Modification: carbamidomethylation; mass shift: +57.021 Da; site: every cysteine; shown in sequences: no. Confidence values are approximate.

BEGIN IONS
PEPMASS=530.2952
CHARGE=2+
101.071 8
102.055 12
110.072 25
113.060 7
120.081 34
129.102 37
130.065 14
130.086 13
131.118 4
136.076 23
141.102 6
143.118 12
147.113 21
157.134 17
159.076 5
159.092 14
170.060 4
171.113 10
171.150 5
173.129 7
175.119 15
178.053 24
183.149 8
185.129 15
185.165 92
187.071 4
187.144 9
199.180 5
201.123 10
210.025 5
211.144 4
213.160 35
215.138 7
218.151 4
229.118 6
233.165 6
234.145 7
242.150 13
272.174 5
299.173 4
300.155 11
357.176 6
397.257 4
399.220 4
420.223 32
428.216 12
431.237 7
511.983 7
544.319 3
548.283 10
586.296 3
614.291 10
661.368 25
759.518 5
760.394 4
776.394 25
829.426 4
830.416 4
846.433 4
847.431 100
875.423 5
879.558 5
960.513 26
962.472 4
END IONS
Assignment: VLADLQWSK
Confidence in the match: almost certain, 99%
Mods: none
Formula: C49H78N12O14
Theoretical neutral mass: 1058.5760 Da
Share of listed intensity explained: 63%
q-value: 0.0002
Observed mass: 1058.576 Da
Stretches of unproven order: none
Annotated peaks: 101.07 imm. Q | 129.10 y1-H2O | 130.09 y1-NH3 | 147.11 y1 | 157.13 int(LA-CO) | 159.08 int(AD-CO) | 159.09 imm. W | 185.13 int(LA) | 185.17 a2 | 187.07 int(AD) | 201.12 int(DL-CO) | 213.16 b2 | 229.12 int(DL) | 234.15 y2 | 242.15 int(LQ) | 300.16 int(LAD) | 357.18 int(DLQ) | 399.22 b4 | 420.22 y3 | 428.22 int(ADLQ) | 548.28 y4 | 661.37 y5 | 776.39 y6 | 829.43 y7-H2O | 847.43 y7 | 960.51 y8

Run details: Protease: trypsin. Processing: isotope clusters collapsed and converted to charge 1; other peaks left as measured.